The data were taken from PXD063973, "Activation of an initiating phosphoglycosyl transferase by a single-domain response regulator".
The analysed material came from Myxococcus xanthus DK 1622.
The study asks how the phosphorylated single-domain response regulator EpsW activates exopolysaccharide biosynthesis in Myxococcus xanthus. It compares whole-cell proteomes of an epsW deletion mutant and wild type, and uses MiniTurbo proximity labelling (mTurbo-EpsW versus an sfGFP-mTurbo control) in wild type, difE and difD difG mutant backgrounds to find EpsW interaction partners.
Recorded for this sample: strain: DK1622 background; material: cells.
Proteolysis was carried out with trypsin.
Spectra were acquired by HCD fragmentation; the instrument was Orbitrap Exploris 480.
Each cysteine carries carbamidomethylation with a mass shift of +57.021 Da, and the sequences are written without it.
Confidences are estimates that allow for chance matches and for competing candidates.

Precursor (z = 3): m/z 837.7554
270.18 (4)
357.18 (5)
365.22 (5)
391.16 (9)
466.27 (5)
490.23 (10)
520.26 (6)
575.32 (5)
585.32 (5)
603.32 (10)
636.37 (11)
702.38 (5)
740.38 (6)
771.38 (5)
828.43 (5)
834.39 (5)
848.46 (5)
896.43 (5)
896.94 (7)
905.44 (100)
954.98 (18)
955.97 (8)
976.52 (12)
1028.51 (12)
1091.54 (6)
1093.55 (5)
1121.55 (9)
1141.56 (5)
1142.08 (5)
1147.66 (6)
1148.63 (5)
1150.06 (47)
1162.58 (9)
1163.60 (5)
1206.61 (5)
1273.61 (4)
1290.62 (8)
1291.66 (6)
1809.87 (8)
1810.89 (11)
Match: VLGGEFVPGDHIQADAGPDGLTFAK
ID confidence: 99%
Modified residues: none
Molecular formula: C113H171N29O36
Matched intensity: 80%
Cleavages seen: 13 of 24
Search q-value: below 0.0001
From protein: Chaperone protein ClpB (clpB, A0A7Y4IJ11)
Location: 837-861
Precursor neutral mass: 2510.244 Da
Order not shown by the fragments: G4-E5, P8-Q13, A16-G17, P18-D19, G20-L21, F23-K25
Labelled peaks:
270.18 b3
357.18 internal-LGGE
365.22 y3
391.16 internal-GGEF
466.27 y4
520.26 internal-PGDHI
575.32 a6
603.32 b6
636.37 y6
702.38 b7
848.46 y8
896.43 y18-H2O 2+
896.94 y18-NH3 2+
905.44 y18 2+
954.98 y19 2+
976.52 y10
1028.51 y20 2+
1091.54 y11
1121.55 y22 2+
1141.56 y23-NH3 2+
1150.06 y23 2+
1162.58 y12
1206.61 y24 2+
1273.61 y13-NH3
1809.87 y18
1810.89 y18 isotope